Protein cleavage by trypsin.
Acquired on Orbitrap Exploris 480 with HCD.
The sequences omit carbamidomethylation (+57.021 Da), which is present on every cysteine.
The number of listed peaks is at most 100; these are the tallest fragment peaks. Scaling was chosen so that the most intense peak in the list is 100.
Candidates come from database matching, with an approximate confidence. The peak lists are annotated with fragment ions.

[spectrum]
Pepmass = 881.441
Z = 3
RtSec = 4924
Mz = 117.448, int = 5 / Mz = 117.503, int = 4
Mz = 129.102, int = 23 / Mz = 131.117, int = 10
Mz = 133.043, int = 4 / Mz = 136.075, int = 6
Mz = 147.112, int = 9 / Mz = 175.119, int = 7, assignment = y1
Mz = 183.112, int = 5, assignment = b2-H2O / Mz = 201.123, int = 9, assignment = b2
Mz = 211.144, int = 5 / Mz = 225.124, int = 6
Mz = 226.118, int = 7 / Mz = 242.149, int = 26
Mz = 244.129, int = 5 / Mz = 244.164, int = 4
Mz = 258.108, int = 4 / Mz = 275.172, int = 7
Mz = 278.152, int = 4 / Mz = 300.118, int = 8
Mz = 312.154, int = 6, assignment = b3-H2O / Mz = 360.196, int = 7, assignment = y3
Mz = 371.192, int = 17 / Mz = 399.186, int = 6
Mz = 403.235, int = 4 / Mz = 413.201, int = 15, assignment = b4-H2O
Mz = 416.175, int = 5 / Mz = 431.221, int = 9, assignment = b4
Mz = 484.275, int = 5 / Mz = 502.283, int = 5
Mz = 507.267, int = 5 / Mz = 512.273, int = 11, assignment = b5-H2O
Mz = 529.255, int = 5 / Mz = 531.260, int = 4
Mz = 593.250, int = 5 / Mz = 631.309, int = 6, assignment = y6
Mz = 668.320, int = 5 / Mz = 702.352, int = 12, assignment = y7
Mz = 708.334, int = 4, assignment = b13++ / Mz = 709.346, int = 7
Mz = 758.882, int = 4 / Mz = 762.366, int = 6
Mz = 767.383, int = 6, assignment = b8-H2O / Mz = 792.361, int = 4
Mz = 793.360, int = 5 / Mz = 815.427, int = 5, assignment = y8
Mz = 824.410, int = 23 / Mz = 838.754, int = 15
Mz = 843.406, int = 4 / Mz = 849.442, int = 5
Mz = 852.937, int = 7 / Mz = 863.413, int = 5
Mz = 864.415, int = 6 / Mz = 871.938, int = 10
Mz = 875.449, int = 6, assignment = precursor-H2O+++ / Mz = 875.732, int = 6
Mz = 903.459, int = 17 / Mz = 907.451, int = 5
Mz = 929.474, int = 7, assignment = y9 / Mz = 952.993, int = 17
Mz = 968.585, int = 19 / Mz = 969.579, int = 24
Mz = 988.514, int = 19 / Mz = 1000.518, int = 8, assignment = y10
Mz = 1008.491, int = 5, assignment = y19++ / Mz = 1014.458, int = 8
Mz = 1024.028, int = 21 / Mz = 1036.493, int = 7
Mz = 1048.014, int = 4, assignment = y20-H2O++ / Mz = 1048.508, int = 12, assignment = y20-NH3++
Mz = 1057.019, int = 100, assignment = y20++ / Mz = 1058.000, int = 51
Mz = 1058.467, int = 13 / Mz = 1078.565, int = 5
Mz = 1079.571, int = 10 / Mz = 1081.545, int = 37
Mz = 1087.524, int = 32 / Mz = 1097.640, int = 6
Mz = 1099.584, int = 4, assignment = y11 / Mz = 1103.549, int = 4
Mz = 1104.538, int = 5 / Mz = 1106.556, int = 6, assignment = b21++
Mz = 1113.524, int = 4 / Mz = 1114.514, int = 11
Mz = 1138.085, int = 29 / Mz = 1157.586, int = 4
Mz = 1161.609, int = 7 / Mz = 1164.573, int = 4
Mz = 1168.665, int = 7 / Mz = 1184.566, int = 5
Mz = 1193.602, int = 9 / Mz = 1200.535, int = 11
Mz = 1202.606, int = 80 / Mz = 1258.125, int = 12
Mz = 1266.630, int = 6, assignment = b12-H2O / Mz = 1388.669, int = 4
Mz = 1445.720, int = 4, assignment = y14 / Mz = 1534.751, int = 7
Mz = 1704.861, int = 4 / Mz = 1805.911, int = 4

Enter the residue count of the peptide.
Peptide length = 25 residues.

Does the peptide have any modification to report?
None to report.

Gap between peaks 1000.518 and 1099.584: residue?
The match is valine (V): gap 99.066, residue mass 99.068.

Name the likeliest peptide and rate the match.
LSETVPGTFQHSMQVANLAAEAANR
Chance of being right: 99%

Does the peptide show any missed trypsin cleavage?
No.

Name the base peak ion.
The ion observed at m/z 1057.019 is y20++. It represents the last 20 residues (PGTFQHSMQVANLAAEAANR), charge 2+.

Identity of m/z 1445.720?
You are looking at y14 at m/z 1445.720, which corresponds to the last 14 residues (SMQVANLAAEAANR), charge 1+.